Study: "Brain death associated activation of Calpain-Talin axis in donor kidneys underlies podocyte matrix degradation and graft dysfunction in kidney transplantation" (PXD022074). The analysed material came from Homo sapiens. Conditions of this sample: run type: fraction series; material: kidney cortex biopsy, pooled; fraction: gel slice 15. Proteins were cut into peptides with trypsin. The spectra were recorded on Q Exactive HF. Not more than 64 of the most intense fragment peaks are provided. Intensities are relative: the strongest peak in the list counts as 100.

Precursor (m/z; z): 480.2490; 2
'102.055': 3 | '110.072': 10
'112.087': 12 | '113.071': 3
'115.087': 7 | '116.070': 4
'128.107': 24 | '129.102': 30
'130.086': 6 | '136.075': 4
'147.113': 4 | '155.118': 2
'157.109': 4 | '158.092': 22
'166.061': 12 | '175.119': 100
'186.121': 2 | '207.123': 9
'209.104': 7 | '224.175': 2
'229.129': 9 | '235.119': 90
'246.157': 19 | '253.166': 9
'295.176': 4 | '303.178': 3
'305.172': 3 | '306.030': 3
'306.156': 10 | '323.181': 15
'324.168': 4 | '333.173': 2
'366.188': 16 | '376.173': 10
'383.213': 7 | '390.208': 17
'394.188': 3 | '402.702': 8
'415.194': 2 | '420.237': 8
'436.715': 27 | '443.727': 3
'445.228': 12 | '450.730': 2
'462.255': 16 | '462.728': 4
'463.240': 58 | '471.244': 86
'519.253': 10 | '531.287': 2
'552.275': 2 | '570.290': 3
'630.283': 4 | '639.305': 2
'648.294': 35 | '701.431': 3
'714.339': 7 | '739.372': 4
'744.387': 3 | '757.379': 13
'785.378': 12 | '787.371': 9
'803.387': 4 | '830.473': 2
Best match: [Acetyl]-IREESGAR
Match confidence: 85%
Modified residues: acetylation on the N-terminus
Chemical formula: C38H66N14O15
Monoisotopic mass: 958.4832 Da
Precursor mass error: +0.2 ppm
Explained intensity: 50%
Cleavages seen: 7 of 7
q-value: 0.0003
Protein: Poly(rC)-binding protein 1 (PCBP1, Q15365)
Residues: 39-46
Organism: Homo sapiens
Observed mass: 958.483 Da
Fragment matches:
'102.055': 3 [immonium E] | '110.072': 10 [?]
'112.087': 12 [immonium R-17] | '113.071': 3 [?]
'115.087': 7 [?] | '116.070': 4 [?]
'128.107': 24 [a(1)] | '129.102': 30 [?]
'130.086': 6 [?] | '136.075': 4 [?]
'147.113': 4 [?] | '155.118': 2 [?]
'157.109': 4 [y(1)-18] | '158.092': 22 [y(1)-17]
'166.061': 12 [?] | '175.119': 100 [y(1)]
'186.121': 2 [?] | '207.123': 9 [?]
'209.104': 7 [?] | '224.175': 2 [?]
'229.129': 9 [y(2)-17] | '235.119': 90 [?]
'246.157': 19 [y(2)] | '253.166': 9 [?]
'295.176': 4 [b(2)-17] | '303.178': 3 [y(3)]
'305.172': 3 [?] | '306.030': 3 [?]
'306.156': 10 [?] | '323.181': 15 [?]
'324.168': 4 [?] | '333.173': 2 [?]
'366.188': 16 [?] | '376.173': 10 [?]
'383.213': 7 [?] | '390.208': 17 [y(4)]
'394.188': 3 [y(7)-17^2] | '402.702': 8 [y(7)^2]
'415.194': 2 [REE internal] | '420.237': 8 [?]
'436.715': 27 [?] | '443.727': 3 [?]
'445.228': 12 [?] | '450.730': 2 [?]
'462.255': 16 [?] | '462.728': 4 [?]
'463.240': 58 [?] | '471.244': 86 [prec-18^2]
'519.253': 10 [y(5)] | '531.287': 2 [?]
'552.275': 2 [b(4)-18] | '570.290': 3 [b(4)]
'630.283': 4 [y(6)-18] | '639.305': 2 [b(5)-18]
'648.294': 35 [y(6)] | '701.431': 3 [?]
'714.339': 7 [b(6)] | '739.372': 4 [?]
'744.387': 3 [?] | '757.379': 13 [a(7)]
'785.378': 12 [b(7)] | '787.371': 9 [y(7)-17]
'803.387': 4 [?] | '830.473': 2 [?]